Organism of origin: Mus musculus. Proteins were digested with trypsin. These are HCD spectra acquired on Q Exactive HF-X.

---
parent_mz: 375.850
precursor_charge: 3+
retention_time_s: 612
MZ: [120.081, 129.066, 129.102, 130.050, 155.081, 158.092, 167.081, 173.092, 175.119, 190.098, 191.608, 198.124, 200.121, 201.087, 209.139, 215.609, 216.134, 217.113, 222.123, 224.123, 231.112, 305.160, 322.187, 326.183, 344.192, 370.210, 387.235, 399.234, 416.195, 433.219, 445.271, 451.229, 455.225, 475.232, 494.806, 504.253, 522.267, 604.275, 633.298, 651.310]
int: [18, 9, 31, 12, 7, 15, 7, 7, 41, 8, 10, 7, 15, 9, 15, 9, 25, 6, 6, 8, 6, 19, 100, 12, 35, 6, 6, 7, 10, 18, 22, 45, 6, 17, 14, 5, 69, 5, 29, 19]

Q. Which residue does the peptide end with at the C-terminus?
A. Residue: arginine (R).

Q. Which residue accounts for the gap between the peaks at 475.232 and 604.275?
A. The gap is 129.043, which matches glutamate (E), residue mass 129.043.

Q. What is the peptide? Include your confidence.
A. SKQMEAEFR (confidence 99%)

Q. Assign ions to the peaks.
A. y1+ at 175.119; y2+ at 322.187; y3+ at 451.229; y4+ at 522.267; y5+ at 651.310; b2+ at 216.134; b3+ at 344.192; b4+ at 475.232; b5+ at 604.275; y1-NH3+ at 158.092; y2-NH3+ at 305.160; y3-H2O+ at 433.219; y3-H2O++ at 217.113; y4-H2O+ at 504.253; y5-H2O+ at 633.298; b2-H2O+ at 198.124; b3-H2O+ at 326.183; int EA-CO at 173.092; int EA at 201.087; imm. F at 120.081

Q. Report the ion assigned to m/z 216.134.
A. m/z 216.134 is identified as b2+, representing the first 2 residues (SK), charge 1+.

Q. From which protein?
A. Endoribonuclease Dicer (Dicer1, Q8R418), residues 491 to 499.